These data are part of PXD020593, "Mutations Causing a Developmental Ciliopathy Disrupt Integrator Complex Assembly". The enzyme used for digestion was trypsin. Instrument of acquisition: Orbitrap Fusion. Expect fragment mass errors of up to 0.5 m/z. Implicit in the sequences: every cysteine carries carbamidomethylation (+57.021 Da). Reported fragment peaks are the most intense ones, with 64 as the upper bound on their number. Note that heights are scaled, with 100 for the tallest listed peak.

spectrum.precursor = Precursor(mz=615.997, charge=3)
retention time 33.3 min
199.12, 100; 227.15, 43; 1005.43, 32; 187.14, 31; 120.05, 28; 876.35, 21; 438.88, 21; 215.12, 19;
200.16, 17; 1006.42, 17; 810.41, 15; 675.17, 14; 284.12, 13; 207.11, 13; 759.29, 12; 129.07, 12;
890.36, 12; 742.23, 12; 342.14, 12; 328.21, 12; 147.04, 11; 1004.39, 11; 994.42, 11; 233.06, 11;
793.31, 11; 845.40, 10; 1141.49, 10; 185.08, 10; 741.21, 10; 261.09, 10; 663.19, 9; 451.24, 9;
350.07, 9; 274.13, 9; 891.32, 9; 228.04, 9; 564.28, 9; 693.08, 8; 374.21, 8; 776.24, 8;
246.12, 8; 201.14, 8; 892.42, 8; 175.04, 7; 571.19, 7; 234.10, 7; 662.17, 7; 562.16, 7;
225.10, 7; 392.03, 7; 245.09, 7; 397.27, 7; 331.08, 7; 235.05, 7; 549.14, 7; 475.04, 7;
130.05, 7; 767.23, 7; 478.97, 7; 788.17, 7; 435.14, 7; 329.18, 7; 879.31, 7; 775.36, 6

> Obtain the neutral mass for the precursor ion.
(m/z − 1.00728) × 3 = 1844.969 Da.

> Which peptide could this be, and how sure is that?
LLSFDEFDLQQILHK
ID confidence: very strong

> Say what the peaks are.
147.04  y1
284.12  y2
397.27  y3
879.31  y7
994.42  y8
1141.49  y9
571.19  y9++
767.23  y12++
810.41  y13++
227.15  b2
129.07  y1-H2O
199.12  a2
120.05  imm(F)

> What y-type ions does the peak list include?
y1, y2, y3, y7, y8, y9, y12 and y13.

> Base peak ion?
mz=199.12; ion=a2; description=the first 2 residues (LL), charge 1+, minus CO

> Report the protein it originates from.
89B helicase (Hel89B, Q71V44, Drosophila melanogaster), residues 118 to 132; number of other genes with the same peptide: 1.

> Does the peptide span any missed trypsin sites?
Zero.